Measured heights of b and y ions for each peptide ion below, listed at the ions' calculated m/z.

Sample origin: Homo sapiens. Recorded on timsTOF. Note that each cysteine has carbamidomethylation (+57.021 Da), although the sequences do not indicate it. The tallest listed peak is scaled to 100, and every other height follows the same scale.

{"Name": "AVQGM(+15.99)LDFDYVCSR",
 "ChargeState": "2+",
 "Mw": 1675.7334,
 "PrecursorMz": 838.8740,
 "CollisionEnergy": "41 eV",
 "mz": [946.409, 422.182, 521.250, 1061.436, 356.193, 616.312, 1378.577, 731.339, 503.228, 1174.520, 1321.555, 299.171, 684.313, 993.435, 799.340, 878.408, 1255.566],
 "ab": [100.0, 98.0, 96.0, 62.4, 61.4, 61.4, 54.4, 50.5, 49.5, 46.5, 44.6, 42.6, 42.6, 39.6, 30.7, 29.7, 19.8],
 "label": ["y7", "y3", "y4", "y8", "b4", "b6", "y11", "b7", "b5", "y9", "y10", "b3", "y5", "b9", "y6", "b8", "b11"]}

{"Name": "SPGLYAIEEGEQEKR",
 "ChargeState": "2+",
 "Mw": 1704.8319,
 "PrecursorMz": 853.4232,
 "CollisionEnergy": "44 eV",
 "mz": [589.298, 831.425, 1531.728, 746.379, 355.198, 689.358, 518.261, 185.092, 560.315, 1004.464, 702.382, 1188.585, 875.422, 1351.649],
 "ab": [100.0, 76.4, 66.4, 46.4, 43.6, 41.4, 40.0, 37.1, 37.1, 36.4, 30.7, 21.4, 18.6, 15.7],
 "label": ["b6", "b8", "b14", "y6", "b4", "y5", "b5", "b2", "y4", "y8", "b7", "y10", "y7", "y11"]}

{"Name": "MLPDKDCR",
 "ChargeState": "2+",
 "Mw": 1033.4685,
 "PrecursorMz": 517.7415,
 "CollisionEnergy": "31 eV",
 "mz": [790.351, 693.298, 578.271, 335.150, 450.177, 903.435, 457.212, 245.132, 700.333, 342.185, 585.307],
 "ab": [100.0, 44.2, 37.8, 20.4, 9.6, 8.6, 5.5, 3.9, 2.5, 2.2, 1.9],
 "label": ["y6", "y5", "y4", "y2", "y3", "y7", "b4", "b2", "b6", "b3", "b5"]}

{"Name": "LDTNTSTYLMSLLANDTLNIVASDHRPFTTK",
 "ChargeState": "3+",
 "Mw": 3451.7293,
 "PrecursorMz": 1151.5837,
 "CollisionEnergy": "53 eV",
 "mz": [1009.484, 1088.548, 1279.176, 1157.114, 1140.524, 1159.585, 593.329, 964.995, 330.166, 1222.634, 850.460, 1001.516, 632.289, 733.336, 1411.231, 1057.055, 886.489, 1360.707],
 "ab": [100.0, 90.4, 89.4, 86.2, 79.8, 78.7, 77.6, 69.1, 68.1, 63.8, 62.7, 61.7, 59.6, 50.0, 41.5, 39.4, 10.6, 9.6],
 "label": ["b9", "y9", "y23^2", "y21^2", "b10", "y10", "y5", "y17^2", "b3", "y22^2", "y15^2", "y8", "b6", "b7", "y25^2", "y19^2", "y7", "y24^2"]}

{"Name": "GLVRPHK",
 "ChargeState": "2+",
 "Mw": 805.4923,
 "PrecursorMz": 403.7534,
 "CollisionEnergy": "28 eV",
 "mz": [636.394, 537.326, 523.335, 381.224, 660.394, 270.181, 426.282],
 "ab": [100.0, 74.7, 47.1, 44.9, 43.5, 39.1, 34.1],
 "label": ["y5", "y4", "b5", "y3", "b6", "b3", "b4"]}